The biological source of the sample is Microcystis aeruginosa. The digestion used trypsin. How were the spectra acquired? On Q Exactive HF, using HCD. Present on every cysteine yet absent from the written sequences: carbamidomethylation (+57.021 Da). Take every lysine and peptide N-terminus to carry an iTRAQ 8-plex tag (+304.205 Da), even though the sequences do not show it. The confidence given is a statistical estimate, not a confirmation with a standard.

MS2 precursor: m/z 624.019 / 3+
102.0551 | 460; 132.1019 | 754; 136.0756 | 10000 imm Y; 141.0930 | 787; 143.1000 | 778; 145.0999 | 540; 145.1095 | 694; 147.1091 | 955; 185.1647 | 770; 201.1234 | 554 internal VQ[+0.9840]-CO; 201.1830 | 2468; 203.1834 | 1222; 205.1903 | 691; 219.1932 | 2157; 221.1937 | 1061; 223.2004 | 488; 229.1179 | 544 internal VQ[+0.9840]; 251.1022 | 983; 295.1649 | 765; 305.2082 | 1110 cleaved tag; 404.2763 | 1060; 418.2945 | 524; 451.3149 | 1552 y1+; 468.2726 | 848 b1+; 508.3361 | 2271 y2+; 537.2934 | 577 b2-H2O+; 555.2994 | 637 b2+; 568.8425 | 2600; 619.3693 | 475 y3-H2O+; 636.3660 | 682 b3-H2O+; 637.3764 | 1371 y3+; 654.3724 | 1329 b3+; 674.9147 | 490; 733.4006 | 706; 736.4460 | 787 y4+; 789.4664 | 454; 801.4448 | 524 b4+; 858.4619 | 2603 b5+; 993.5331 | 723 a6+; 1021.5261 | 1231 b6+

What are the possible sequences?
YSVFGYLVQ[+0.9840]GK
Certainty: 99%